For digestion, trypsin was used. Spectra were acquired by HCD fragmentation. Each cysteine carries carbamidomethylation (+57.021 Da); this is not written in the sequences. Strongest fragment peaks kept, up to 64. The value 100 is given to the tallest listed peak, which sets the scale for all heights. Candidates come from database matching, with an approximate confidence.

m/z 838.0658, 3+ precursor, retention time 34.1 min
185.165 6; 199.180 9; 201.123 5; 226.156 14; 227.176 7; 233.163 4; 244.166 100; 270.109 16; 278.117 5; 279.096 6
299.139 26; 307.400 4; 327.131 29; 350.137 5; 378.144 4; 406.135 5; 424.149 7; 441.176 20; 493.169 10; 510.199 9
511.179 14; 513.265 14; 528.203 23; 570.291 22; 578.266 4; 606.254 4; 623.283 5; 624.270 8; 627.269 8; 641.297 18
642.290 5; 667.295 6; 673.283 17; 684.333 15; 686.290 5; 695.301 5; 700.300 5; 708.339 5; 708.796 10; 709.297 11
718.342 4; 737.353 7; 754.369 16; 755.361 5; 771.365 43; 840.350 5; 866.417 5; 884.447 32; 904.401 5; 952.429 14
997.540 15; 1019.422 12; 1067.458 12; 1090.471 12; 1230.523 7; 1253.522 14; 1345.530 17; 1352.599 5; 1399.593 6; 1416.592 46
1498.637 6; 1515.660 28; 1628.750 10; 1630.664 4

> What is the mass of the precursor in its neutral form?
It is 2511.176 Da, since (m/z − 1.00728) × 3 gives that value.

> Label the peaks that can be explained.
199.18: internal LL-CO, 201.12: internal LS, 226.16: y2-H2O+, 227.18: internal LL, 244.17: y2+, 270.11: internal PGD, 279.10: internal DY, 299.14: a2+, 327.13: b2+, 350.14: internal YDA, 424.15: b3-NH3+, 441.18: b3+, 513.27: y5+, 570.29: y6+, 667.30: y7-NH3+, 673.28: b10++, 684.33: y7+, 708.80: b11++, 709.30: b11++ 13C, 771.37: y8+, 884.45: y9+, 952.43: b7+, 997.54: y10+, 1067.46: b8+, 1230.52: b9+, 1345.53: b10+, 1416.59: b11+, 1498.64: b12-NH3+, 1515.66: b12+, 1628.75: b13+

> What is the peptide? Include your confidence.
1. YYNFNHIDYDAVLLSNGPGDPK [99%]